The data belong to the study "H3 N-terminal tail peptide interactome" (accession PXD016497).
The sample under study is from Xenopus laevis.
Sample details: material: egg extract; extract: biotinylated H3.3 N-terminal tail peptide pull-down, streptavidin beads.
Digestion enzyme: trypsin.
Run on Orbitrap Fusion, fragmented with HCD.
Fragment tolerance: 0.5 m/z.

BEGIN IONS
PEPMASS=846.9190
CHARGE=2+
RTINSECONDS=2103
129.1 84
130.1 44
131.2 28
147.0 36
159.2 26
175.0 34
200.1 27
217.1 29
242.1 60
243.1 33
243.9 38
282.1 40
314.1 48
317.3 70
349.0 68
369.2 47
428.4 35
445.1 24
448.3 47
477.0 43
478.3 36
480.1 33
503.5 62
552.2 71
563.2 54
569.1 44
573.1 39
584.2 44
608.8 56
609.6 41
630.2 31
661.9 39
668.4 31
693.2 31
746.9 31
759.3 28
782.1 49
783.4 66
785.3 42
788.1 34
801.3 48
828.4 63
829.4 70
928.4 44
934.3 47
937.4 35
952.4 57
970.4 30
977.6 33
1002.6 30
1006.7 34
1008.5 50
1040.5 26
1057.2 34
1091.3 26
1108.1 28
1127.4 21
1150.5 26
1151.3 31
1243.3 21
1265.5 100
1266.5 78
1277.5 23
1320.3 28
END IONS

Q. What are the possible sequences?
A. {"VSLQDSEGNTVDVTTK": "99%"}

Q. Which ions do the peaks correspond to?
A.
- 147.0: y1
- 349.0: y3
- 448.3: y4
- 563.2: y5
- 934.3: y9
- 1150.5: y11
- 1265.5: y12
- 428.4: b4
- 630.2: b6
- 759.3: b7
- 129.1: y1-H2O
- 282.1: b3-H2O
- 159.2: a2
- 1266.5: y12 13C

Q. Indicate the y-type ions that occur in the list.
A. y1, y3, y4, y5, y9, y11 and y12.

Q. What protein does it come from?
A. Filamin-A isoform X1 (LOC108699999, A0A8J1LP05), residues 708 to 723 (not unique: other genes encoding it, 1).